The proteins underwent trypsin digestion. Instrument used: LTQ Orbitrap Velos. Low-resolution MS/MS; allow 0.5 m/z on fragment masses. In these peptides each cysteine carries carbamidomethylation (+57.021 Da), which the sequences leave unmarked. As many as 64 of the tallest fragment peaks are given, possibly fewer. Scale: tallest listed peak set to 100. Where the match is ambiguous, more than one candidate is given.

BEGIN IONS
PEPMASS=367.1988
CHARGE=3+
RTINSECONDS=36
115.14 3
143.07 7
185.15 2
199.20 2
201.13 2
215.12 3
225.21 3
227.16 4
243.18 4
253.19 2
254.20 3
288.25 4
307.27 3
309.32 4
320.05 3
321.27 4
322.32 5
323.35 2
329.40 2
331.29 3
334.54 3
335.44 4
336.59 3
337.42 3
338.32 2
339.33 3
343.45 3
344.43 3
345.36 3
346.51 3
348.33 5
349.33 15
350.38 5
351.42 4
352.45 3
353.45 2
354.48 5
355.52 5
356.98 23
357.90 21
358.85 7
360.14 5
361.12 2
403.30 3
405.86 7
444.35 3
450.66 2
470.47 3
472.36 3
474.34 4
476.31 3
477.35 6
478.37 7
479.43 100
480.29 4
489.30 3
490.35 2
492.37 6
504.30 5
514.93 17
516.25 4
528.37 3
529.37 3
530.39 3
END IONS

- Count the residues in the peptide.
  10 amino acid residues.

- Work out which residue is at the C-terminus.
  It is lysine (K).

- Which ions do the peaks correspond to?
  y6++: 349.33
y8++: 479.43
y9++: 514.93
b2: 143.07
b4: 403.30
b5: 474.34

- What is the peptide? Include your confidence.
  AAFLAVENHK
ID confidence: near certain, 99%

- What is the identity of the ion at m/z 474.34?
  The annotation at m/z 474.34 is b5, which stands for the first 5 residues (AAFLA), charge 1+.

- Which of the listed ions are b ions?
  b2, b4 and b5.

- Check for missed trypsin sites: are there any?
  It has none.

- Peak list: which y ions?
  y6, y8 and y9.